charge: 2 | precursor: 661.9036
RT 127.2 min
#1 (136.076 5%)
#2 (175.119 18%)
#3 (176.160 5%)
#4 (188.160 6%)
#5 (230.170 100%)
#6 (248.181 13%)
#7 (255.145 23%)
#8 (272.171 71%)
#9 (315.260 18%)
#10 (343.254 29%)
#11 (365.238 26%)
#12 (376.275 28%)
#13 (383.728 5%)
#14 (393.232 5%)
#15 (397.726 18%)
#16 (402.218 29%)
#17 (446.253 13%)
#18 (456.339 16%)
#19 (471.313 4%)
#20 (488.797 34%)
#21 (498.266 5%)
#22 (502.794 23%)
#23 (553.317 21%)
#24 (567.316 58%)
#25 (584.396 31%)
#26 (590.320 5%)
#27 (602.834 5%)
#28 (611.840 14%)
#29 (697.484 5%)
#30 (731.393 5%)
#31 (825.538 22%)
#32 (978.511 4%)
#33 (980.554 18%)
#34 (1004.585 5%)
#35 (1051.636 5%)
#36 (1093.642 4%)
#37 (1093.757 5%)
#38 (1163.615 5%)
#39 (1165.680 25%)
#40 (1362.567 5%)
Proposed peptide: [+229.1629]-LLQLQPEPR (confidence 99%)
Modifications: a TMT 6/10/11-plex tag on the N-terminus
Theoretical neutral mass: 1321.7921 Da
Precursor error: +0.4 ppm
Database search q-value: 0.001
Organism: Homo sapiens
Order not fixed by the main ion series: P6-E7
Assigned peaks:
y1 175.119
intact tag 230.170
y2-NH3 255.145
y2 272.171
a1 315.260
b1 343.254
b2 456.339
y4 498.266
b3 584.396
b4 697.484
b5 825.538
y8 980.554
b7 1051.636

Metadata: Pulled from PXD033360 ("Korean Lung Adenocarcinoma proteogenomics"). Organism(s): Homo sapiens. Sample details: material: lung tissue; clinical group: never-smoker lung adenocarcinoma without EGFR or ALK alteration; extract: tryptic peptides, high-pH reversed-phase fraction, global proteome; fraction: 12. The protein sample was treated with trypsin for digestion. Which instrument and fragmentation? Q Exactive and HCD.